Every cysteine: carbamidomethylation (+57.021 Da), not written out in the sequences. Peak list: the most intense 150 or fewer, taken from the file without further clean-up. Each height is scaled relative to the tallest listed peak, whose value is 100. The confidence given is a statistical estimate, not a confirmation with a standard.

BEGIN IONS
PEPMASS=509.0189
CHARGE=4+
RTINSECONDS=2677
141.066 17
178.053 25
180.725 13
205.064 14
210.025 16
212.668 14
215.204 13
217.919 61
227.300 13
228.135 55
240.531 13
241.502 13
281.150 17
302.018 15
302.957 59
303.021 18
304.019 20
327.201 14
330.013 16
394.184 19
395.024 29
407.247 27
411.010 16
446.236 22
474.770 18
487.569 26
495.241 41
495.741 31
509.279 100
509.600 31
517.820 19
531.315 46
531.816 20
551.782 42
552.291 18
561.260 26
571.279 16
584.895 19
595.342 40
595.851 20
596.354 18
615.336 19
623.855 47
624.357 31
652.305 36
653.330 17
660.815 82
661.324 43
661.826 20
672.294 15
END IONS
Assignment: RAEGPPRLAIQGPEDSPSR
Estimated probability: 90%
Competing matches: none close
Modified residues: none
Calculated mass: 2032.0450 Da
Precursor error: +0.7 ppm
Share of listed intensity explained: 22%
Backbone bonds with an ion: 6 of 18
Source protein: Myeloid leukemia factor 2 (MLF2, Q15773)
Protein's organism: Homo sapiens
Observed mass: 2032.046 Da
Order not shown by the fragments: R1-A9, P13-E14, S16-R19
Explained peaks: 446.236 [y4] | 561.260 [y5] | 394.184 [y7^2+] | 474.770 [b9^2+] | 531.315 [b10^2+] | 595.342 [b11^2+] | 623.855 [b12^2+] | 672.294 [y6-H2O] | 615.336 [b12-NH3^2+] | 531.816 [b10^2+ iso1] | 624.357 [b12^2+ iso1]

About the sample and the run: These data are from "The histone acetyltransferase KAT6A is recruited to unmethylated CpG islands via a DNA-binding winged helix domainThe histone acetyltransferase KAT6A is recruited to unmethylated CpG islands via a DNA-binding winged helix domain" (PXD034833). The biological material was derived from Homo sapiens. Recorded for this sample: strain: HEK293; material: cells; extract: FLAG immunoprecipitation. Cleaved with trypsin. Instrument and fragmentation method: Q Exactive HF, HCD.